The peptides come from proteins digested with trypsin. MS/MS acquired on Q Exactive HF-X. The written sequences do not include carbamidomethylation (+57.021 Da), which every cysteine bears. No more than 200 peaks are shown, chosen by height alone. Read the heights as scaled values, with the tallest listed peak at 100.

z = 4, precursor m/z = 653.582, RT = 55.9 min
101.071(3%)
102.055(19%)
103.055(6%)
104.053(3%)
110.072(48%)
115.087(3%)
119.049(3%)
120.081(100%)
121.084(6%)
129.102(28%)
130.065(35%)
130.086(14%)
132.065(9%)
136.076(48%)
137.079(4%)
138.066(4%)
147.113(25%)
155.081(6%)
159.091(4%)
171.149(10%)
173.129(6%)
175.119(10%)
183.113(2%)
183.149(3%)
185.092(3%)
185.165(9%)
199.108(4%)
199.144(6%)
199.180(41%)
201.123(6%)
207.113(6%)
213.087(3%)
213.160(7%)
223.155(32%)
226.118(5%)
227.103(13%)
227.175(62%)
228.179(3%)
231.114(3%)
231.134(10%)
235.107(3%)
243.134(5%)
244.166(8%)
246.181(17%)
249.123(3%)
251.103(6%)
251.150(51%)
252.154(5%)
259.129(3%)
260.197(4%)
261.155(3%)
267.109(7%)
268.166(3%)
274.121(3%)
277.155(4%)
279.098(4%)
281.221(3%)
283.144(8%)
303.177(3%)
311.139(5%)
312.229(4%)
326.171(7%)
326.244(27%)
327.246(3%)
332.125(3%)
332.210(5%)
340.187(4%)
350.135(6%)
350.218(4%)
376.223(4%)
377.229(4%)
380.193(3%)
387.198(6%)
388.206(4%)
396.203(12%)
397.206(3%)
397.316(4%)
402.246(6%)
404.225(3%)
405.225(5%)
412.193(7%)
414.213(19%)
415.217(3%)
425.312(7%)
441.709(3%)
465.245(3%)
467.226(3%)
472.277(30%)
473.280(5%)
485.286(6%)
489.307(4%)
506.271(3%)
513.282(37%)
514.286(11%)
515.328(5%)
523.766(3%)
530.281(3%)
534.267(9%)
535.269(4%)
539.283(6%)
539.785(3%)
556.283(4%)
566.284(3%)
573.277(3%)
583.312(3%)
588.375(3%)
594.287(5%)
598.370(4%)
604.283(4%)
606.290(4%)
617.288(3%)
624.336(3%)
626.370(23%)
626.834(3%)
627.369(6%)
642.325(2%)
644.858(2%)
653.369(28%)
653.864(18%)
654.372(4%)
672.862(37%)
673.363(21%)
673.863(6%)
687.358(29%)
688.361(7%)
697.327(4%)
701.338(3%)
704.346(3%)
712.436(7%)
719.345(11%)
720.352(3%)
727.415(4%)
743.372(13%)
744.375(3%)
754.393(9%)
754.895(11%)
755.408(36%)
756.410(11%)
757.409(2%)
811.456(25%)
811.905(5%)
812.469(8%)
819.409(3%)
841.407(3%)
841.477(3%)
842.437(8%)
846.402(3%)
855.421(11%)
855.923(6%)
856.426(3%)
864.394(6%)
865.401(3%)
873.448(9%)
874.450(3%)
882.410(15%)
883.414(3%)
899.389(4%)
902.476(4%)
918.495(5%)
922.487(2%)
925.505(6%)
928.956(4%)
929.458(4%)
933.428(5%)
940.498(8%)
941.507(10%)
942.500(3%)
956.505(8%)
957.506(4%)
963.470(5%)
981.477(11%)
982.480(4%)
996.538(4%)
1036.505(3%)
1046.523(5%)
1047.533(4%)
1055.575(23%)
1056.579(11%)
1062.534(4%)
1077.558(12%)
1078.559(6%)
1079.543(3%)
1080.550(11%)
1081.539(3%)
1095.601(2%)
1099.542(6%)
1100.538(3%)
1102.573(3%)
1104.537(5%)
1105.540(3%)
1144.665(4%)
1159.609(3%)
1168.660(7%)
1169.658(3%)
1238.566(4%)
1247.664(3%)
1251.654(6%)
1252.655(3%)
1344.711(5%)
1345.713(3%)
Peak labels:
| m/z | ion |
|---|---|
| 147.11 | y1 +K |
| 246.18 | y2 +V |
| 472.28 | y4 +PE |
| 811.46 | y7 +PLE |
| 940.50 | y8 +E |
| 1077.56 | y9 +H |
| 539.28 | y9^2 |
| 1247.66 | y11 +GI |
| 624.34 | y11^2 |
| 1344.71 | y12 +P |
| 672.86 | y12^2 |
| 754.39 | y13^2 +Y |
| 811.91 | y14^2 +D |
| 855.42 | y15^2 +S |
| 928.96 | y16^2 +F |
| 251.15 | b2 +HL |
| 414.21 | b3 +Y |
| 513.28 | b4 +V |
| 626.37 | b5 +L |
| 755.41 | b6 +E |
| 902.48 | b7 +F |
| 1104.54 | b9 +SD |
| 129.10 | y1-H2O |
| 130.09 | y1-NH3 |
| 583.31 | y5-H2O |
| 922.49 | y8-H2O |
| 530.28 | y9-H2O^2 |
| 396.20 | b3-H2O |
| 223.16 | a2 |
| 485.29 | a4 |
| 598.37 | a5 |
| 727.42 | a6 |
| 155.08 | internal PG |
| 185.17 | internal VL-CO |
| 199.11 | internal EP-CO |
| 207.11 | internal FS-CO |
| 213.16 | internal VL |
| 227.10 | internal EP |
| 235.11 | internal FS |
| 243.13 | internal LE |
| 251.10 | internal DY-CO |
| 267.11 | internal HE |
| 268.17 | internal PGI |
| 277.16 | internal LY |
| 279.10 | internal DY |
| 326.17 | internal PEV |
| 332.13 | internal FSD-H2O |
| 340.19 | internal EPL |
| 350.14 | internal FSD |
| 376.22 | internal LYV |
| 380.19 | internal IHE |
| 405.23 | internal PGIH |
| 489.31 | internal LYVL |
| 534.27 | internal PGIHE |
| 566.28 | internal PLEPE |
| 102.06 | immonium E |
| 110.07 | immonium H |
| 120.08 | immonium F |
| 136.08 | immonium Y |
| 121.08 | immonium F M+1 |
| 137.08 | immonium Y M+1 |
| 252.15 | b2 M+1 |
| 397.21 | b3-H2O M+1 |
| 415.22 | b3 M+1 |
| 473.28 | y4 M+1 |
| 514.29 | b4 M+1 |
| 535.27 | internal PGIHE M+1 |
| 539.79 | y9^2 M+1 |
| 627.37 | b5 M+1 |
| 673.36 | y12^2 M+1 |
| 673.86 | y12^2 M+2 |
| 754.90 | y13^2 M+1 |
| 756.41 | b6 M+1 |
| 757.41 | b6 M+2 |
| 855.92 | y15^2 M+1 |
| 856.43 | y15^2 M+2 |
| 929.46 | y16^2 M+1 |
| 1078.56 | y9 M+1 |
| 1105.54 | b9 M+1 |
| 1345.71 | y12 M+1 |
Matches:
  HLYVLEFSDYPGIHEPLEPEVK	confident, 99%
Modifications: none
Monoisotopic mass: 2610.3006 Da
Backbone bonds with an ion: 16 of 21
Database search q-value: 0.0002
Order taken from the database: H1-L2, G12-I13, P16-E18, P19-E20
Apparently also in the isolation window: HLVDEPQNLIK (2+), giving y2 260.20, b3 350.22, b4 465.25, b5 594.29, y6 712.44, y7 841.48, y8 956.51, b9 1046.52, y9 1055.58, b10 1159.61, y10 1168.66